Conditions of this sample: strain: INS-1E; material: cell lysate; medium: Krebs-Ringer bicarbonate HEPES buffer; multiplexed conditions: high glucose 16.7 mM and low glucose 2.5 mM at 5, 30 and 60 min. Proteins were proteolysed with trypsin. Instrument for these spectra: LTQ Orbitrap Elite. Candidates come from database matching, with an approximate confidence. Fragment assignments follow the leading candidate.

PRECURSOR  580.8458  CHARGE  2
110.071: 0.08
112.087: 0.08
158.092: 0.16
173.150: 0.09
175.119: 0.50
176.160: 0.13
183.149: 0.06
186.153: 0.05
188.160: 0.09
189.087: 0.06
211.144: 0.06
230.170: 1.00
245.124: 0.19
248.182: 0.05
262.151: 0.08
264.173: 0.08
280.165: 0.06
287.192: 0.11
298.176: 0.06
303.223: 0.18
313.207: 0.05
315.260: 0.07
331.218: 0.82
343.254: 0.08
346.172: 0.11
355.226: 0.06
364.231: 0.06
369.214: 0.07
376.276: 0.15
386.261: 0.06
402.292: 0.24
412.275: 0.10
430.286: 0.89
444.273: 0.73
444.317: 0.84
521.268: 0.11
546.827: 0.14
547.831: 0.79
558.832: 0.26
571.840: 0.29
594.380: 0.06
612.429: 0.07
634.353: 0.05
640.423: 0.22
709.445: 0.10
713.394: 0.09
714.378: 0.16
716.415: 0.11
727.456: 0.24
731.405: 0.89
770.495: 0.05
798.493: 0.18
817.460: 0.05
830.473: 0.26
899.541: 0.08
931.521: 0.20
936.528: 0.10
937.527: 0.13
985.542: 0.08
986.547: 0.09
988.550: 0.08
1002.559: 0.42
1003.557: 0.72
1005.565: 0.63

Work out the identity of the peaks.
175.119 -> y1 | 262.151 -> y2 | 521.268 -> y5 | 634.353 -> y6 | 731.405 -> y7 | 830.473 -> y8 | 331.218 -> b1 | 430.286 -> b2 | 640.423 -> b4 | 727.456 -> b5 | 798.493 -> b6 | 899.541 -> b7 | 158.092 -> y1-17 | 245.124 -> y2-17 | 346.172 -> y3-17 | 713.394 -> y7-18 | 714.378 -> y7-17 | 412.275 -> b2-18 | 709.445 -> b5-18 | 303.223 -> a1 | 402.292 -> a2 | 612.429 -> a4 | 770.495 -> a6 | 571.840 -> p-18^2 | 183.149 -> PL-28 internal | 189.087 -> TS internal | 211.144 -> PL internal | 280.165 -> PLS-18 internal | 298.176 -> PLS internal | 369.214 -> PLSA internal | 112.087 -> imm(R-17) | 230.170 -> cleaved tag

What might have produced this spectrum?
[+229.1629]-TVPLSATSR
Chance of being right: 99%
Other contenders: -

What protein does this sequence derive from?
Sarcoplasmic/endoplasmic reticulum calcium ATPase 3 (Atp2a3, P18596), residues 534 to 542.

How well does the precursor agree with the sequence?
With a calculated m/z of 580.8455, the error comes to +0.6 ppm.

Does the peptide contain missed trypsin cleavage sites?
None were missed.

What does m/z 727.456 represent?
The peak at m/z 727.456 is b5: the first 5 residues (TVPLS), charge 1+.